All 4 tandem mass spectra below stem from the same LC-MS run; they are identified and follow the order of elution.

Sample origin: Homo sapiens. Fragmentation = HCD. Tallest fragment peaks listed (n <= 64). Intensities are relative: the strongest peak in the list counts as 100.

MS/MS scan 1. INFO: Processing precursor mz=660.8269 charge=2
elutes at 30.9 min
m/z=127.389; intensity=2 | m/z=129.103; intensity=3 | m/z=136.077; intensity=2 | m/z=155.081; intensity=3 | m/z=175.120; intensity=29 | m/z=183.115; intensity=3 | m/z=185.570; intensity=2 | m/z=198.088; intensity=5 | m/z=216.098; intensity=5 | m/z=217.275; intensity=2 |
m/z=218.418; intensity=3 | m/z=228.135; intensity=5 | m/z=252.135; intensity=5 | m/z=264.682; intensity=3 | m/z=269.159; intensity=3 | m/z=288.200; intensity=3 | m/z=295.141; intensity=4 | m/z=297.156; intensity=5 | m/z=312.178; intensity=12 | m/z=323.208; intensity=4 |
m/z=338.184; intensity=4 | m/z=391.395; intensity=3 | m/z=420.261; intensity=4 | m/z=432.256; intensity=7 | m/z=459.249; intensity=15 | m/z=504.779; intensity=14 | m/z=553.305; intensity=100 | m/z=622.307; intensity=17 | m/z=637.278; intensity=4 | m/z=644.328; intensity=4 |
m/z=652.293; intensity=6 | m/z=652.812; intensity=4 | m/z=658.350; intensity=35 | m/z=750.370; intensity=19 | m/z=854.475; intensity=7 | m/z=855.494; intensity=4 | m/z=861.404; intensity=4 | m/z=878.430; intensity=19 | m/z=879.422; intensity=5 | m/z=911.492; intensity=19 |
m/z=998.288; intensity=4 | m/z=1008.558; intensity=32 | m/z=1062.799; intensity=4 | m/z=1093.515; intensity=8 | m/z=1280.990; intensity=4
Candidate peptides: {"LNSQQQYFHR": "high, 99%"}
What each peak is:
immonium Y: 136.08
y1: 175.12
b2: 228.14
b3-H2O: 297.16
y2: 312.18
y3: 459.25
y4: 622.31
y5: 750.37
y6-NH3: 861.40
y6: 878.43
y8: 1093.52

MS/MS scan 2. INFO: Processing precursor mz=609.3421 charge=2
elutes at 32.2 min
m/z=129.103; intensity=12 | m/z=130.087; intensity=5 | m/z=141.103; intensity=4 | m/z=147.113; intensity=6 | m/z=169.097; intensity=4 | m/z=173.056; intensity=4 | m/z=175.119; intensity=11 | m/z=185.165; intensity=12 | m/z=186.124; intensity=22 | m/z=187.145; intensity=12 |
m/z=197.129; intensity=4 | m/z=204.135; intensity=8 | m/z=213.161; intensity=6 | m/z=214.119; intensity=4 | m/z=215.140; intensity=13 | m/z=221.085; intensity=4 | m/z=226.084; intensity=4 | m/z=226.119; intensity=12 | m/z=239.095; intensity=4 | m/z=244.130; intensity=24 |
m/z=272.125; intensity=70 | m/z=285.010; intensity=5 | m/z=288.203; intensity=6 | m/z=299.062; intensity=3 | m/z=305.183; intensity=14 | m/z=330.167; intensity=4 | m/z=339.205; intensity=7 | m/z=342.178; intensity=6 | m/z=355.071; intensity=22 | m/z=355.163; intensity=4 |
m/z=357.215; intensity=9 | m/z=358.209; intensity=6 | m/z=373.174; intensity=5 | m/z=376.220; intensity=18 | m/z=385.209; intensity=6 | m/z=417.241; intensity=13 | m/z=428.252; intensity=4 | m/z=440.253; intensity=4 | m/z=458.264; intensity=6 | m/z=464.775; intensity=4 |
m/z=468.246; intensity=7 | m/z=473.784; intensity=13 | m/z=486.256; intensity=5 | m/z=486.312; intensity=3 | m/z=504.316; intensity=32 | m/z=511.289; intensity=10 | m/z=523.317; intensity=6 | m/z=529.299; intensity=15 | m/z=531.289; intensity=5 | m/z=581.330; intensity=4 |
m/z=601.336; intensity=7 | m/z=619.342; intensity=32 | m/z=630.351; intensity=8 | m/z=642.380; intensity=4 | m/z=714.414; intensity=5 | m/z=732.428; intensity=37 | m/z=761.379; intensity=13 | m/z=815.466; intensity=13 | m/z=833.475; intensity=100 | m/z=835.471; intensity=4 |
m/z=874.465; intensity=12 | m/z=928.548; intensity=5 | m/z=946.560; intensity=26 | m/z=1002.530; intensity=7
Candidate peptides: {"GDVITIDKATGK": "high, 99%"}
What each peak is:
y1-H2O: 129.10
y1-NH3: 130.09
y1: 147.11
b2: 173.06
int. VI-CO: 185.17
y2-H2O: 186.12
int. IT-CO: 187.15
int. IT-H2O: 197.13
y2: 204.14
int. VI: 213.16
int. IT: 215.14
a3: 244.13
b3: 272.13
y3: 305.18
int. TID: 330.17
a4: 357.22
y4-H2O: 358.21
y4: 376.22
b4: 385.21
y8^2+: 417.24
int. IDKA: 428.25
a5: 458.26
y9-H2O^2+: 464.78
b5-H2O: 468.25
y9^2+: 473.78
b5: 486.26
y5: 504.32
y10^2+: 523.32
b6-H2O: 581.33
y6-H2O: 601.34
y6: 619.34
y7-H2O: 714.41
y7: 732.43
y8-H2O: 815.47
y8: 833.48
y9-H2O: 928.55
y9: 946.56

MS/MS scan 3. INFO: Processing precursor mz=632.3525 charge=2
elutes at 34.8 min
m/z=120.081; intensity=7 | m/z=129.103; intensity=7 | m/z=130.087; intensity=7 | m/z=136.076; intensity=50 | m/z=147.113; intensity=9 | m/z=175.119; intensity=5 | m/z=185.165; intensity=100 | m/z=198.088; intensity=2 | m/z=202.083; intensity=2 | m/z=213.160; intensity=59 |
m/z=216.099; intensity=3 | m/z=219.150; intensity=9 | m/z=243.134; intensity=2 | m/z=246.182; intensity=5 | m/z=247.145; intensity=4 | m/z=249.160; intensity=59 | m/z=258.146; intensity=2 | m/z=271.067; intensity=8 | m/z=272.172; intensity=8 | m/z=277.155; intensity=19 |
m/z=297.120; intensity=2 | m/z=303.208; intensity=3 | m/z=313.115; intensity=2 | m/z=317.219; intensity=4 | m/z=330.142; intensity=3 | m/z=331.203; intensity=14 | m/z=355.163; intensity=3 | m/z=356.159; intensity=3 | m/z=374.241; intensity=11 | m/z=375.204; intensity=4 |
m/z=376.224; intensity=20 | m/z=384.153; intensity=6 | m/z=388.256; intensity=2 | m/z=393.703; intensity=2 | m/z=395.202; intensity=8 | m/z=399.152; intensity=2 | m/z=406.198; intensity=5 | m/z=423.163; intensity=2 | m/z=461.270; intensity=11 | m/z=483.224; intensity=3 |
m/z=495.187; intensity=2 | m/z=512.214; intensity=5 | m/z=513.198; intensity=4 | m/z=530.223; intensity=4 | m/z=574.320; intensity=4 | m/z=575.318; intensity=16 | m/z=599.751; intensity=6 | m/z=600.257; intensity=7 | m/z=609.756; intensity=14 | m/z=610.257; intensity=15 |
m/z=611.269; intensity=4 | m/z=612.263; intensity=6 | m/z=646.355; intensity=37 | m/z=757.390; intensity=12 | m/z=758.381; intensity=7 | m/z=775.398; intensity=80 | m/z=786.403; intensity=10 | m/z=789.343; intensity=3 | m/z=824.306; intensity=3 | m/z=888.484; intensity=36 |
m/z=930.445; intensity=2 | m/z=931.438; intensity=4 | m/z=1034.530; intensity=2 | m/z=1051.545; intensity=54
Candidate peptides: {"VIYIEANSGAVK": "high, 99%"}
What each peak is:
y1-H2O: 129.10
y1-NH3: 130.09
immonium Y: 136.08
y1: 147.11
a2: 185.17
int. SGA-H2O: 198.09
int. NS: 202.08
b2: 213.16
int. SGA: 216.10
int. IE: 243.13
y2: 246.18
int. IY-CO: 249.16
int. IY: 277.16
y3: 317.22
int. ANSG: 330.14
y4: 374.24
b3: 376.22
int. YIE: 406.20
y5: 461.27
y6: 575.32
y7: 646.36
y8-H2O: 757.39
y8: 775.40
b7-NH3: 786.40
y9: 888.48
y10: 1051.55

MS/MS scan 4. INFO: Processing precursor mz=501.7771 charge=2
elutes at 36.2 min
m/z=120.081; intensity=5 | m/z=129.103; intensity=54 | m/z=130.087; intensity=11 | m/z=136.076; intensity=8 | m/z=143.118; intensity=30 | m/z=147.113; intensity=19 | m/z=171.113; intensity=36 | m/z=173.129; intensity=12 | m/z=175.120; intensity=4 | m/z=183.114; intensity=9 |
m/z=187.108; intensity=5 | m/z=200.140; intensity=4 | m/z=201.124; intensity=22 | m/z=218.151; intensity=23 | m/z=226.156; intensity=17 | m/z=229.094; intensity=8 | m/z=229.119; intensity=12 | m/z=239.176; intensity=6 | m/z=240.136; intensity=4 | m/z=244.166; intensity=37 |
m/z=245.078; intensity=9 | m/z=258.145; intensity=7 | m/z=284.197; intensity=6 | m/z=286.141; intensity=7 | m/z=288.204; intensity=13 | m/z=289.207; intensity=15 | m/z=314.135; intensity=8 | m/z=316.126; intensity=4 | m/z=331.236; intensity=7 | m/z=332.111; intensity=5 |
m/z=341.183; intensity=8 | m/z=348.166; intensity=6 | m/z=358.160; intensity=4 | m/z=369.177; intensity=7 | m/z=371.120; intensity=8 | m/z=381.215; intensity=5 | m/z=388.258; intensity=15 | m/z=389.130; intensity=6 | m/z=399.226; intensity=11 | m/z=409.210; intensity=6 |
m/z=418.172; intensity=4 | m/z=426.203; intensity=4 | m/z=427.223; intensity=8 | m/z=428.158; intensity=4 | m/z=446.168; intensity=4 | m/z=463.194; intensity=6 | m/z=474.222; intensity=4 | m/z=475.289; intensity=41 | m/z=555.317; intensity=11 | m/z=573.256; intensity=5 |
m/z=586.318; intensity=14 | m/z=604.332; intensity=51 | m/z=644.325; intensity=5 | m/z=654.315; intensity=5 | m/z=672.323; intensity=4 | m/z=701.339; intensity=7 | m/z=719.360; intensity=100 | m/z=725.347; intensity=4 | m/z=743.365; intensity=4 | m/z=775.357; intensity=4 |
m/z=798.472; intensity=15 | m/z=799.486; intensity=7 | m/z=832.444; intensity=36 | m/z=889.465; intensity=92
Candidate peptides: {"LGLDESGLAK": "high, 99%"}
What each peak is:
y1-H2O: 129.10
y1-NH3: 130.09
a2: 143.12
y1: 147.11
b2: 171.11
y2-H2O: 200.14
y2-NH3: 201.12
y2: 218.15
int. LD: 229.12
int. SGL-H2O: 240.14
int. DE: 245.08
int. SGL: 258.15
b3: 284.20
int. GLD: 286.14
y3: 331.24
int. DES: 332.11
int. LDE: 358.16
b4-H2O: 381.22
y4: 388.26
int. DESG: 389.13
b4: 399.23
y5: 475.29
y6-H2O: 586.32
y6: 604.33
a7: 644.33
b7-H2O: 654.32
b7: 672.32
y7: 719.36
y8: 832.44
y9: 889.47